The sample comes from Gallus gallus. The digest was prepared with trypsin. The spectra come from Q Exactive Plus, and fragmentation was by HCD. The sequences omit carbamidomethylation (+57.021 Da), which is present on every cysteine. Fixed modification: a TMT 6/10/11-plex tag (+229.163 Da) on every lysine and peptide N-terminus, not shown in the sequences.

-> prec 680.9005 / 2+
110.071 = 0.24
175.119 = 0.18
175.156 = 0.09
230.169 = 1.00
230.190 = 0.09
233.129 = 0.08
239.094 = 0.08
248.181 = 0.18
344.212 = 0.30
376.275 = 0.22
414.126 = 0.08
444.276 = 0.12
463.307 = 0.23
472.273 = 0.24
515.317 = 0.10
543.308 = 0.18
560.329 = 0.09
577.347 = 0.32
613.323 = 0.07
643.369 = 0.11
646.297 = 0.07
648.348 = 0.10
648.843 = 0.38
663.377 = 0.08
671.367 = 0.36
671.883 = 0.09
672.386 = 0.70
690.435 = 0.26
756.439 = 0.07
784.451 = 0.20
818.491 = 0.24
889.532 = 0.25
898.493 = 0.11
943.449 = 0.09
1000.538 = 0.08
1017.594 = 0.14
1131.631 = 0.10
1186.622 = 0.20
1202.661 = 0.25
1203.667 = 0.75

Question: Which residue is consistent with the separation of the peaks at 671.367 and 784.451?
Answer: The difference is 113.084, which corresponds to leucine or isoleucine (L/I), residue mass 113.084.

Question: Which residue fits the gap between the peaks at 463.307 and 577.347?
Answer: The observed gap, 114.040, agrees with the residue mass of asparagine (N), 114.043.

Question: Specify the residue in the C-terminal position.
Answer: Lysine (K).

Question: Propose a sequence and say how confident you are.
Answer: NQAQLNSK [firm]

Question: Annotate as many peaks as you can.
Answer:
mz,ion
230.17,intact tag
344.21,b1
376.28,y1
444.28,a2
463.31,y2
472.27,b2
515.32,a3
543.31,b3
560.33,y3-NH3
577.35,y3
643.37,a4
671.37,b4
672.39,precursor-NH3++
690.44,y4
784.45,b5
818.49,y5
889.53,y6
898.49,b6
1017.59,y7

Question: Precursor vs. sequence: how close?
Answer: m/z calculated: 680.9011. Resulting error: -0.9 ppm.

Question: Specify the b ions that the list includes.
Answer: b1, b2, b3, b4, b5 and b6.

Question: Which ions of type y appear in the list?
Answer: y1, y2, y3, y4, y5, y6 and y7.

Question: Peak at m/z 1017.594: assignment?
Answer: The annotation at m/z 1017.594 is y7, which stands for the last 7 residues (QAQLNSK), charge 1+.